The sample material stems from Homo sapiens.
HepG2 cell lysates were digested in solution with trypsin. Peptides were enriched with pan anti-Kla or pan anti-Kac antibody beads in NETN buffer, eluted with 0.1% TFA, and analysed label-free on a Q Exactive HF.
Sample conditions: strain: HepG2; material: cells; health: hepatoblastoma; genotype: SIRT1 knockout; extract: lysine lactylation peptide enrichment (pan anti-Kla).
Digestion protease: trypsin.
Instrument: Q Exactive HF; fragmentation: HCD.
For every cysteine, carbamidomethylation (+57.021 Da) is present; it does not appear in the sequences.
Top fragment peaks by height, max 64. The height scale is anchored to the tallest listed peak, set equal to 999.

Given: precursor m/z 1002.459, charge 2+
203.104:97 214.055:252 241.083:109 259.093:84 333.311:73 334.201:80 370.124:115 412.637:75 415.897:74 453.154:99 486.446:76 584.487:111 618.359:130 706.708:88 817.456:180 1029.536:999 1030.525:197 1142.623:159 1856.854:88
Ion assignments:
mz,ion
618.359,y5
817.456,y7
1029.536,y9
1142.623,y10
203.104,a2
241.083,EE-18 internal
259.093,EE internal
Interpretation: TEEEEEDLPDAQTAAK(+72.02)R - very low, 35%
Neutral mass: 2002.903 Da